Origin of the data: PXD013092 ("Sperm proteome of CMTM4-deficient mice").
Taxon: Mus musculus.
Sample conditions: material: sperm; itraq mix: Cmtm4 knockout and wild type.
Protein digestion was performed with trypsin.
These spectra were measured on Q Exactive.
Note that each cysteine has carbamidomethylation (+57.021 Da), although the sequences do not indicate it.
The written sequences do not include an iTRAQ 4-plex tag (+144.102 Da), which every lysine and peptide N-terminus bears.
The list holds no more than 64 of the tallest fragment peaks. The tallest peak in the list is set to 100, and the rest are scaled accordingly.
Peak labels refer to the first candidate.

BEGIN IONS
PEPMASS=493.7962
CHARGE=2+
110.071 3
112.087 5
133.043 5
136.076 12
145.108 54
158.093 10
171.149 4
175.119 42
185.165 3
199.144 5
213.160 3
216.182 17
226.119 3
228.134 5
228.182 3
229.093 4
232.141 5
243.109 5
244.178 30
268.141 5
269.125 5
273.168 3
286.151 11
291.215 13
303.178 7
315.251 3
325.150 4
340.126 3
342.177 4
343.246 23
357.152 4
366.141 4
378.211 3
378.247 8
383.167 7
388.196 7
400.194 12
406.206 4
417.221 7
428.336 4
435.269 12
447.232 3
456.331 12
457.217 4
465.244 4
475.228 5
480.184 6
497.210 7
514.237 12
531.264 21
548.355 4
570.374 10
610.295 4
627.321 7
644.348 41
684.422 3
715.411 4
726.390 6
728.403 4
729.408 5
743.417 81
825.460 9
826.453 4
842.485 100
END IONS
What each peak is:
743.417  y6
145.108  tag ion
175.119  y1
644.348  y5
244.178  b1
343.246  b2
531.264  y4
216.182  a1
514.237  y4-NH3
456.331  b3
400.194  y3-NH3
286.151  y2-NH3
158.093  y1-NH3
570.374  b4
303.178  y2
417.221  y3
627.321  y5-NH3
726.390  y6-NH3
228.134  int. LN
243.109  int. NQ
112.087  R-NH3 immonium
229.093  int. NN
357.152  int. NNQ
342.177  int. LNN
428.336  a3
185.165  int. VL-CO
315.251  a2
684.422  b5
213.160  int. VL
Match: VVLNNQR
Posterior probability: 0.99
PTMs: only the fixed ones; Molecular formula: C39[13C]3H75N14[15N]O12; Calculated mass: 985.5791 Da; Bond coverage: 6 of 6; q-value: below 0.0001; Residues the ladder does not order: none